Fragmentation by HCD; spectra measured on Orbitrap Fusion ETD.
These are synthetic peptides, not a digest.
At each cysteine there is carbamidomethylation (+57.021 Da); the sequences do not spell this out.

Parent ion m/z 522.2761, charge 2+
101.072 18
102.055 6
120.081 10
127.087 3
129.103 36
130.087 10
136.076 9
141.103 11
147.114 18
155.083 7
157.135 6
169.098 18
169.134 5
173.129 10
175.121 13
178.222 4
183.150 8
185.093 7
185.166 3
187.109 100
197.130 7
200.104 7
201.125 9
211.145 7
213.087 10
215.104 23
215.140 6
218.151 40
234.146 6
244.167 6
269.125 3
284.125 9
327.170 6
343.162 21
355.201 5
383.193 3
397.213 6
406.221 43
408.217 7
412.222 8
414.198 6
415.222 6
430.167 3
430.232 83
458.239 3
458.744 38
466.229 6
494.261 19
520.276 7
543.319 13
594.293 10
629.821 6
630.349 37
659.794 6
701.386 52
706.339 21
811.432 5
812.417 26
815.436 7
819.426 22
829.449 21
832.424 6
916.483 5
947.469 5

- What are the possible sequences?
  DVQASLPDAK
Reliability: 99%

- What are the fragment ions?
    101.072 Q immonium
  129.103 y1-H2O
  130.087 y1-NH3
  147.114 y1
  183.150 internal-LP-CO
  185.093 internal-PD-CO
  187.109 a2
  200.104 internal-QA
  201.125 y2-NH3
  211.145 internal-LP
  213.087 internal-PD
  215.104 b2
  218.151 y2
  284.125 internal-PDA
  343.162 b3
  397.213 internal-LPDA
  406.221 y8-H2O++
  412.222 y4-H2O
  414.198 b4
  415.222 y8++
  430.232 y4
  543.319 y5
  630.349 y6
  701.386 y7
  811.432 y8-H2O
  812.417 y8-NH3
  829.449 y8